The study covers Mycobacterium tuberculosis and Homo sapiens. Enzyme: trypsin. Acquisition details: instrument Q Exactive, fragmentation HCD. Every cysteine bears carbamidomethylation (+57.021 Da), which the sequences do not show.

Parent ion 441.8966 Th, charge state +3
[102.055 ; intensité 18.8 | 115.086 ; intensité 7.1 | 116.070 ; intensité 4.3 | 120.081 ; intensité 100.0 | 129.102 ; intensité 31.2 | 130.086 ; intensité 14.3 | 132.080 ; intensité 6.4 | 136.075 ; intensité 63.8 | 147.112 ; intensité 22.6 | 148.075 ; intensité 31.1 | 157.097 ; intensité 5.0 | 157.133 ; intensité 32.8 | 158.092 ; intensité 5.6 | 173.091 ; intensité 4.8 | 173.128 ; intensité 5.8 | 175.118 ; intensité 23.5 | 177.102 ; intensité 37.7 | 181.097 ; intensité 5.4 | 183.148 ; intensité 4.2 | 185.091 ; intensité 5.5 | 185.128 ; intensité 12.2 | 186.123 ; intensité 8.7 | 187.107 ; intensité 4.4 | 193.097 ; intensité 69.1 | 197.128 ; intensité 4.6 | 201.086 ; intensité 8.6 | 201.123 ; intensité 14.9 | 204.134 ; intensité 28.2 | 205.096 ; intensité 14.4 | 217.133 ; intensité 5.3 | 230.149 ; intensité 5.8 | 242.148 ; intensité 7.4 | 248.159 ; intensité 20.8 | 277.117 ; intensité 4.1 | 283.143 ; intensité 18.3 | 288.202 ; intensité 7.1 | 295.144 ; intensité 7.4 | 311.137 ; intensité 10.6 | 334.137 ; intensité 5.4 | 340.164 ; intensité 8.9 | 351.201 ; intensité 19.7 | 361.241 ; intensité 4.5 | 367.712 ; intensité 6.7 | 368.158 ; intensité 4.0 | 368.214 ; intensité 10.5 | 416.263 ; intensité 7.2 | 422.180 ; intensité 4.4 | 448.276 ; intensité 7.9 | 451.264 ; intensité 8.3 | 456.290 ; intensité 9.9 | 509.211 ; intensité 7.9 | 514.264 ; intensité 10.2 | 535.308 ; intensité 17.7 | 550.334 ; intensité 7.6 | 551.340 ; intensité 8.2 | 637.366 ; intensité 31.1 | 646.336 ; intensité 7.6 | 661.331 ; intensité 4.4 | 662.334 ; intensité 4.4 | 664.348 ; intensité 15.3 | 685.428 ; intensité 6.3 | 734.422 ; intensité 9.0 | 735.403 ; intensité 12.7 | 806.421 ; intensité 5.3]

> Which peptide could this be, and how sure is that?
ALGFEAAESSLTK
Confidence: firm, 99%
Could also be: none close

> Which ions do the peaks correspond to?
* 102.055 = imm. E
* 116.070 = y2-NH3++
* 120.081 = imm. F
* 129.102 = y1-H2O
* 130.086 = y1-NH3
* 147.112 = y1
* 157.133 = a2
* 185.128 = b2
* 230.149 = y2-H2O
* 242.148 = b3
* 248.159 = y2
* 334.137 = internal-GFE
* 361.241 = y3
* 448.276 = y4
* 535.308 = y5
* 646.336 = y6-H2O
* 664.348 = y6
* 806.421 = y8

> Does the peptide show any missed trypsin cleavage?
None were missed.

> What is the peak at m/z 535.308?
The peak at m/z 535.308 belongs to y5, i.e. the last 5 residues (SSLTK), charge 1+.

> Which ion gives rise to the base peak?
m/z 120.081 is identified as imm. F, representing the immonium ion of phenylalanine.